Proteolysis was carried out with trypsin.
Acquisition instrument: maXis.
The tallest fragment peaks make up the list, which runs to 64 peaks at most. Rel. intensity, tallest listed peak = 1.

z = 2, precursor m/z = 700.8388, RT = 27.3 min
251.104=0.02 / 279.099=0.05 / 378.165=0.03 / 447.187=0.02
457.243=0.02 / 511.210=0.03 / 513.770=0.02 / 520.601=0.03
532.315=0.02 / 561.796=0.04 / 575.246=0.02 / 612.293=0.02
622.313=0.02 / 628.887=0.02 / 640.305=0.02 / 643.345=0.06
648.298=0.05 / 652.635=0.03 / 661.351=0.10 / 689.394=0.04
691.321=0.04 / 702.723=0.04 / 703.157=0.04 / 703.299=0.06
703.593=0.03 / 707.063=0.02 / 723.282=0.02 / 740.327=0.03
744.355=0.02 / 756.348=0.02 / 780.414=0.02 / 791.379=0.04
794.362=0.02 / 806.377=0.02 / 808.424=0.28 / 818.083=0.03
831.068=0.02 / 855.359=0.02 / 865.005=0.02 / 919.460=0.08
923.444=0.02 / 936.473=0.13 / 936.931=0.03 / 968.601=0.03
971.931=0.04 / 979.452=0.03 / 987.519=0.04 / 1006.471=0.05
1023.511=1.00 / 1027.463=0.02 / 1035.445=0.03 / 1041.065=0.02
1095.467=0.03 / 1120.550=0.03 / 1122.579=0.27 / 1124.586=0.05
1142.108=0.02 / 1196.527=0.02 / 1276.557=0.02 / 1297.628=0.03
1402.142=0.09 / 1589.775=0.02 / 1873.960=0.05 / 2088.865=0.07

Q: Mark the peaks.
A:
- 532.315: y6
- 661.351: y7 +E
- 808.424: y8 +F
- 936.473: y9 +Q
- 1023.511: y10 +S
- 1122.579: y11 +V
- 561.796: y11²⁺
- 279.099: b2 +DY
- 378.165: b3 +V
- 740.327: b6 +SQF
- 643.345: y7-H2O
- 791.379: y8-NH3
- 919.460: y9-NH3
- 1006.471: y10-NH3
- 447.187: b4-H2O
- 575.246: b5-H2O
- 251.104: a2

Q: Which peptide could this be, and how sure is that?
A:
1. DYVSQFEGSALGK (prob. 0.99)

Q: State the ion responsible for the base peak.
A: m/z 1023.511 is identified as y10, representing the last 10 residues (SQFEGSALGK), charge 1+.

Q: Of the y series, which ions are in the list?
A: y6, y7, y8, y9, y10 and y11.

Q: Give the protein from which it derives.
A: Apolipoprotein A-I (APOA1, P02647), residues 52 to 64.

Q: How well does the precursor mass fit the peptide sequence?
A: The calculated value is m/z 700.8383, and the resulting error is +0.8 ppm.